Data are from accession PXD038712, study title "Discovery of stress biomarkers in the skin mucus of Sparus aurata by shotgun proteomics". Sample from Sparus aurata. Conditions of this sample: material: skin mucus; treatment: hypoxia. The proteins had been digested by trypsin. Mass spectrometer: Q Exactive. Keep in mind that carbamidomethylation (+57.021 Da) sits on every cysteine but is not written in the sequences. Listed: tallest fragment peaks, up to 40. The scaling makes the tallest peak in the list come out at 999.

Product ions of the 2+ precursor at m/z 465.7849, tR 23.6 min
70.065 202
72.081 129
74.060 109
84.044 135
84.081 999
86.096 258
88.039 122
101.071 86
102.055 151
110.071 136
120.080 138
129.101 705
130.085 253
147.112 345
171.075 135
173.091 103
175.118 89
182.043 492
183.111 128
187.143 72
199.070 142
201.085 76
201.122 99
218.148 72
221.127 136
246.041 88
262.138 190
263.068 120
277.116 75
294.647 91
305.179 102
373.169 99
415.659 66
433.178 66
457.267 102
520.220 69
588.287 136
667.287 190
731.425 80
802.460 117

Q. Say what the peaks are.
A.
* 84.044 = E-H2O immonium
* 84.081 = K-NH3 immonium
* 86.096 = L/I immonium
* 102.055 = E immonium
* 129.101 = y1-H2O
* 130.085 = y1-NH3
* 147.112 = y1
* 183.111 = b2-NH3
* 201.122 = y2-NH3
* 218.148 = y2
* 305.179 = y3
* 457.267 = precursor-NH3^2
* 731.425 = y7
* 802.460 = y8

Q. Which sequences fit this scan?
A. KAEAIISAK 99%

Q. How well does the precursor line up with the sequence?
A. The error is +0.7 ppm relative to the theoretical m/z of 465.7846.

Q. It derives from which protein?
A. Aspartate aminotransferase (GOT2, A0A671UCE4), residues 80 to 88.

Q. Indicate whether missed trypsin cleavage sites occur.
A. 1 altogether: after K1.